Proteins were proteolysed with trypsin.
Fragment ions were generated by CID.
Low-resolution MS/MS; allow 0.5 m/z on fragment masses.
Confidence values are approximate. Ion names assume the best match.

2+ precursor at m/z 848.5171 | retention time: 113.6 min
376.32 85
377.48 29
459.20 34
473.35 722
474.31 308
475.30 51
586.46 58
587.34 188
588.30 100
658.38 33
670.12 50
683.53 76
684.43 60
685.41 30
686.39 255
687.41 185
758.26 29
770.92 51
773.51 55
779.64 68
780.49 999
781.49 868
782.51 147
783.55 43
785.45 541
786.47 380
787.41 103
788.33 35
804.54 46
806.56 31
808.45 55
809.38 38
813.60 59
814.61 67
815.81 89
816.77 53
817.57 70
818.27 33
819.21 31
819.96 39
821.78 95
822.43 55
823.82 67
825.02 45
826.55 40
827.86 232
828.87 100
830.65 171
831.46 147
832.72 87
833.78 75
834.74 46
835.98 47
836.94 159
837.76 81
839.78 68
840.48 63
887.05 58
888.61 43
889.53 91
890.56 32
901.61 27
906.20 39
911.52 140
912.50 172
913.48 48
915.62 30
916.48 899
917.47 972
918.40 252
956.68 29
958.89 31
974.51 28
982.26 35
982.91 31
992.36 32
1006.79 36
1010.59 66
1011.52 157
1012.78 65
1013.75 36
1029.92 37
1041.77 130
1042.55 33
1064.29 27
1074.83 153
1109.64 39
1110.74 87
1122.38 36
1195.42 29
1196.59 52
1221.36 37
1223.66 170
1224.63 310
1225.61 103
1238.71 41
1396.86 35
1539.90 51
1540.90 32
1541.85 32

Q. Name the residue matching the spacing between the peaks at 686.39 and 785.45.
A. The two peaks differ by 99.06; this matches valine (V), residue mass 99.07.

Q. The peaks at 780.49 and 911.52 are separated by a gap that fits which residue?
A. Taking the difference yields 131.03, in agreement with methionine (M), residue mass 131.04.

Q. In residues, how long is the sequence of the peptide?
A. It has 12 residues.

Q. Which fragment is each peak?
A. y5 = 780.49 | b7 = 916.48 | y2 = 473.35 | b6 = 785.45 | y2 M+1 = 474.31 | b5 = 686.39 | b4 = 587.34 | b10 = 1223.66 | y6 = 911.52 | b9 = 1110.74 | y1 = 376.32 | y4 = 683.53 | y7 = 1010.59 | y3 = 586.46 | y8 = 1109.64 | b3 = 459.20 | a5 = 658.38 | y1 M+1 = 377.48

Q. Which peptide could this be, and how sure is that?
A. [+229.1629]-ASAQVVMPPIPK[+229.1629] 0.99

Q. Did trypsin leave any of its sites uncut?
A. There are none.